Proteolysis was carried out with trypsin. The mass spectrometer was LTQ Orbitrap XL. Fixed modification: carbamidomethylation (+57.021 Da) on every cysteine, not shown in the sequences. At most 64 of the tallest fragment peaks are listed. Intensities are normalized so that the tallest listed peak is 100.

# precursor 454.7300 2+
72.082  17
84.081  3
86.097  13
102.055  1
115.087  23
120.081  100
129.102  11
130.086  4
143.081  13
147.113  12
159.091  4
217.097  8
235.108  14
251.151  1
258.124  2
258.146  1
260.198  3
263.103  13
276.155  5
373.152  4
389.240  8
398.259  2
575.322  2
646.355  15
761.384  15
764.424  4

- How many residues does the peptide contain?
  Peptide length = 7 residues.

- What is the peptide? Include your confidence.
  1. FDAWLEK 99%

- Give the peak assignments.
  84.081 -> imm(K-17); 86.097 -> imm(L/I); 102.055 -> imm(E); 120.081 -> imm(F); 129.102 -> y1-18; 130.086 -> y1-17; 147.113 -> y1; 159.091 -> imm(W); 235.108 -> a2; 258.124 -> int(AW); 258.146 -> y2-18; 263.103 -> b2; 276.155 -> y2; 373.152 -> int(DAW); 389.240 -> y3; 575.322 -> y4; 646.355 -> y5; 761.384 -> y6

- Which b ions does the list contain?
  b2.

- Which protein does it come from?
  DNA polymerase I (polA, Q88RK6), residues 323 to 329.

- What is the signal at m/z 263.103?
  It is b2 at m/z 263.103: the first 2 residues (FD), charge 1+.

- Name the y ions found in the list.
  y1, y2, y3, y4, y5 and y6.